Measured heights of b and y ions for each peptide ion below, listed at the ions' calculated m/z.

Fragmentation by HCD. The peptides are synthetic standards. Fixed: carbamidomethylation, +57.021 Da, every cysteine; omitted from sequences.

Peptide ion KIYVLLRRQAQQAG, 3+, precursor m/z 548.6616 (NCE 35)
BEGIN PEAKS
147.076   0.020 <y2>
242.186   0.020 <b2>
275.135   0.010 <y3>
570.833   0.040 <y10++>
620.368   0.110 <y11++>
685.425   0.030 <b11++>
701.899   1.000 <y12++>
749.454   0.020 <b12++>
758.441   0.630 <y13++>
END PEAKS

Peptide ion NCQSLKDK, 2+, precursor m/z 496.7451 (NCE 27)
BEGIN PEAKS
147.113   0.326 <y1>
262.140   0.388 <y2>
275.081   0.612 <b2>
390.235   0.163 <y3>
403.139   0.163 <b3>
439.724   1.000 <y7++>
490.171   0.122 <b4>
503.319   0.143 <y4>
590.351   0.551 <y5>
603.255   0.020 <b5>
718.409   0.775 <y6>
731.350   0.041 <b6>
846.377   0.286 <b7>
878.440   0.122 <y7>
END PEAKS

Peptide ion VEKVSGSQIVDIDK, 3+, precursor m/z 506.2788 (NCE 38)
BEGIN PEAKS
147.113   0.400 <y1>
229.118   0.320 <b2>
262.140   1.000 <y2>
295.163   0.020 <y5++>
357.213   0.230 <b3>
375.224   0.490 <y3>
408.217   0.030 <b8++>
456.282   0.120 <b4>
490.251   0.580 <y4>
543.314   0.050 <b5>
589.319   0.610 <y5>
600.335   0.040 <b6>
644.859   0.010 <y12++>
687.367   0.060 <b7>
702.403   0.200 <y6>
815.426   0.090 <b8>
830.462   0.020 <y7>
974.515   0.010 <y9>
1061.547   0.040 <y10>
1160.616   0.020 <y11>
END PEAKS

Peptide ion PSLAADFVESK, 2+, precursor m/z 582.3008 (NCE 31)
BEGIN PEAKS
147.113   0.220 <y1>
185.092   0.900 <b2>
234.145   0.420 <y2>
298.176   0.440 <b3>
363.187   0.260 <y3>
369.213   0.290 <b4>
462.256   0.160 <y4>
490.258   0.040 <y9++>
555.277   0.130 <b6>
609.324   0.320 <y5>
702.346   0.070 <b7>
724.351   0.300 <y6>
795.388   0.730 <y7>
801.414   0.060 <b8>
866.425   1.000 <y8>
930.457   0.060 <b9>
979.509   0.720 <y9>
1017.489   0.020 <b10>
1066.542   0.850 <y10>
END PEAKS

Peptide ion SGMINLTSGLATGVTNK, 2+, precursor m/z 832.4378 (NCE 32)
BEGIN PEAKS
147.113   0.070 <y1>
261.156   0.140 <y2>
276.101   0.600 <b3>
362.203   0.340 <y3>
389.185   0.150 <b4>
461.272   0.070 <y4>
503.228   0.150 <b5>
518.293   0.240 <y5>
616.312   0.250 <b6>
619.341   0.330 <y6>
690.378   0.340 <y7>
717.360   0.060 <b7>
803.462   0.110 <y8>
860.484   0.400 <y9>
947.516   0.700 <y10>
1048.563   1.000 <y11>
1161.647   0.310 <y12>
1275.690   0.510 <y13>
1388.774   0.050 <y14>
END PEAKS